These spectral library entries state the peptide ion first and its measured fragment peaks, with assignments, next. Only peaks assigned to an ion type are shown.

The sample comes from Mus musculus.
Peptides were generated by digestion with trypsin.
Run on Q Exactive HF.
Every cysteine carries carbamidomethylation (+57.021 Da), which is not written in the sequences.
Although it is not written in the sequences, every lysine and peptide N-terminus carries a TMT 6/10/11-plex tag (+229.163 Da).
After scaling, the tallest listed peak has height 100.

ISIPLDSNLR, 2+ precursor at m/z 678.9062
1. mz 1014.559 intensity 12 ion y9+
2. mz 955.567 intensity 2 ion b7+
3. mz 868.536 intensity 3 ion b6+
4. mz 814.441 intensity 8 ion y7+
5. mz 640.332 intensity 2 ion int. PLDSNL
6. mz 604.306 intensity 2 ion y5+
7. mz 543.371 intensity 26 ion b3+
8. mz 527.246 intensity 2 ion int. PLDSN
9. mz 525.360 intensity 3 ion b3-H2O+
10. mz 515.376 intensity 11 ion a3+
11. mz 489.279 intensity 47 ion y4+
12. mz 430.287 intensity 41 ion b2+
13. mz 413.203 intensity 2 ion int. PLDS
14. mz 412.276 intensity 10 ion b2-H2O+
15. mz 402.291 intensity 3 ion a2+
16. mz 343.254 intensity 22 ion b1+
17. mz 326.171 intensity 14 ion int. PLD
18. mz 315.260 intensity 23 ion a1+
19. mz 288.203 intensity 3 ion y2+
20. mz 271.176 intensity 3 ion y2-NH3+
21. mz 230.170 intensity 100 ion cleaved tag
22. mz 211.144 intensity 3 ion int. IP
23. mz 202.083 intensity 2 ion int. SN
24. mz 183.149 intensity 10 ion int. IP-CO
25. mz 175.119 intensity 27 ion y1+
26. mz 158.093 intensity 8 ion y1-NH3+
Confidence: very strong

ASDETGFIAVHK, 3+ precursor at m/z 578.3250
1. mz 1121.566 intensity 6 ion b9+
2. mz 1050.532 intensity 7 ion b8+
3. mz 937.446 intensity 48 ion b7+
4. mz 909.451 intensity 38 ion a7+
5. mz 790.378 intensity 91 ion b6+
6. mz 772.368 intensity 7 ion b6-H2O+
7. mz 762.383 intensity 7 ion a6+
8. mz 733.356 intensity 21 ion b5+
9. mz 715.345 intensity 3 ion b5-H2O+
10. mz 705.361 intensity 5 ion a5+
11. mz 683.440 intensity 19 ion y4+
12. mz 632.309 intensity 24 ion b4+
13. mz 612.403 intensity 17 ion y3+
14. mz 604.314 intensity 6 ion a4+
15. mz 513.335 intensity 71 ion y2+
16. mz 503.266 intensity 49 ion b3+
17. mz 495.324 intensity 3 ion y2-H2O+
18. mz 388.240 intensity 5 ion b2+
19. mz 376.276 intensity 95 ion y1+
20. mz 359.249 intensity 3 ion y1-NH3+
21. mz 342.223 intensity 3 ion y4++
22. mz 308.172 intensity 3 ion int. AVH
23. mz 301.207 intensity 11 ion b1+
24. mz 273.212 intensity 5 ion a1+
25. mz 257.171 intensity 47 ion y2++
26. mz 237.135 intensity 4 ion int. VH
27. mz 230.170 intensity 77 ion cleaved tag
28. mz 185.129 intensity 4 ion int. IA
29. mz 157.134 intensity 3 ion int. IA-CO
30. mz 120.081 intensity 100 ion immonium F
Confidence: very strong

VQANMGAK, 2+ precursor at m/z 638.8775
1. mz 948.516 intensity 7 ion y7+
2. mz 931.488 intensity 3 ion y7-NH3+
3. mz 901.479 intensity 3 ion b7+
4. mz 873.480 intensity 2 ion a7+
5. mz 830.441 intensity 7 ion b6+
6. mz 820.457 intensity 7 ion y6+
7. mz 773.419 intensity 5 ion b5+
8. mz 749.419 intensity 7 ion y5+
9. mz 745.424 intensity 3 ion a5+
10. mz 642.379 intensity 14 ion b4+
11. mz 635.376 intensity 9 ion y4+
12. mz 614.384 intensity 3 ion a4+
13. mz 528.336 intensity 7 ion b3+
14. mz 504.335 intensity 16 ion y3+
15. mz 500.341 intensity 4 ion a3+
16. mz 457.298 intensity 23 ion b2+
17. mz 447.314 intensity 6 ion y2+
18. mz 430.287 intensity 3 ion y2-NH3+
19. mz 429.303 intensity 6 ion a2+
20. mz 376.276 intensity 20 ion y1+
21. mz 329.239 intensity 22 ion b1+
22. mz 314.146 intensity 2 ion int. QAN
23. mz 301.244 intensity 18 ion a1+
24. mz 230.171 intensity 100 ion cleaved tag
Confidence: very strong